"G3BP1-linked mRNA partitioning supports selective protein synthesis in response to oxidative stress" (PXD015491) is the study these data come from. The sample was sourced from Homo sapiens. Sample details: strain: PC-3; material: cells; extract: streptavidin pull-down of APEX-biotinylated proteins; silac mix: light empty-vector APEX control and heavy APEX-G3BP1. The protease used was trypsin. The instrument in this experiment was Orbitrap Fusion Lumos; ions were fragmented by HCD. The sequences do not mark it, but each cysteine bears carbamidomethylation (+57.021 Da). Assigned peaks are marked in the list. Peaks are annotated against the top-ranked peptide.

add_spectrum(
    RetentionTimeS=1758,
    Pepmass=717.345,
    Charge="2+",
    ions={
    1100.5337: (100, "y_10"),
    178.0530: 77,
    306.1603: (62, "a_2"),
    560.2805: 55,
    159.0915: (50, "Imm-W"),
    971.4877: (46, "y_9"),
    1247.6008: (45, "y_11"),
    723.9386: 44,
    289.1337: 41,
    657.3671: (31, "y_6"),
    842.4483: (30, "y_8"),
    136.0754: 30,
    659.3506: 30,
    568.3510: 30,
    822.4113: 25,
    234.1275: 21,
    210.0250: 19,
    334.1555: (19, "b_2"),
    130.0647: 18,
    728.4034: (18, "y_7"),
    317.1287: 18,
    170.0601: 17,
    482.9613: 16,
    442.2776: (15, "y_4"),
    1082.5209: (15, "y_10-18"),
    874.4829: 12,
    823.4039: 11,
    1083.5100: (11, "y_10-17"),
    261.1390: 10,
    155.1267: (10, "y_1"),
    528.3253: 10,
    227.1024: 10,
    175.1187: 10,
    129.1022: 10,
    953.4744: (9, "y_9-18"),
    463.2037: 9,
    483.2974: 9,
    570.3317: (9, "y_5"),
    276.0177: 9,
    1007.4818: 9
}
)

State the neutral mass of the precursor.
1432.675 Da, i.e. (m/z − 1.00728) × 2.

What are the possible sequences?
WFEENASQSTVK[Label:13C(6)15N(2)] [confident, 99%]